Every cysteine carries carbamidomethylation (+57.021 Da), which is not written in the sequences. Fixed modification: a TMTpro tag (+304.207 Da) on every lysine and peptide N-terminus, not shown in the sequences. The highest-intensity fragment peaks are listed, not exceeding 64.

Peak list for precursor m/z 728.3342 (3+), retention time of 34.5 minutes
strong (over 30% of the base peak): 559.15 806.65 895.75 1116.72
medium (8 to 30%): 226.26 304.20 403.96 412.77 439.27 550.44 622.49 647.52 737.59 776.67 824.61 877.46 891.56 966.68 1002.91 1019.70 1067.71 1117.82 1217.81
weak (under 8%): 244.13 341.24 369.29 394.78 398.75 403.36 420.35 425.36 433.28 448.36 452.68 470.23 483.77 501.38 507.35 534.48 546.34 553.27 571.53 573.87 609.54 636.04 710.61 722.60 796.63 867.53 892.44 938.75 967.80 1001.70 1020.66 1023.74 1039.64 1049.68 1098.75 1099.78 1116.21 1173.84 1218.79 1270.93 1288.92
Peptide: DSDDSAATPQDETIEER
Assignment confidence: 99%
Elemental formula: C81[13C]7H140N22[15N]2O40; Monoisotopic mass: 2181.9834 Da; Intensity explained: 73%; From protein: Triple functional domain protein (Trio, Q0KL02); Position in protein: 1817-1833; Precursor neutral mass: 2181.981 Da; Residues whose order the peaks leave open: T13-I14, E16-R17
Fragment matches:
  304.20 y2
  420.35 b1
  433.28 y3
  507.35 b2
  534.48 b8²⁺
  559.15 y9²⁺
  609.54 y10²⁺
  622.49 b3
  636.04 y11-H2O²⁺
  647.52 y5
  737.59 b4
  776.67 y6
  806.65 b5-H2O
  824.61 b5
  891.56 y7
  892.44 y7 13C
  895.75 b6
  966.68 b7
  967.80 b7 13C
  1001.70 y8-H2O
  1019.70 y8
  1020.66 y8 13C
  1049.68 b8-H2O
  1067.71 b8
  1098.75 y9-H2O
  1116.72 y9
  1117.82 y9 13C
  1217.81 y10
  1218.79 y10 13C
  1288.92 y11

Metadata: Species sampled: Mus musculus. Sample conditions: material: cerebellum; tmt mix: wild type and Fmr1 knockout. Protein cleavage by trypsin. MS instrument: Orbitrap Eclipse | fragmentation: HCD. The fragment scans are low resolution (about ±0.5 m/z).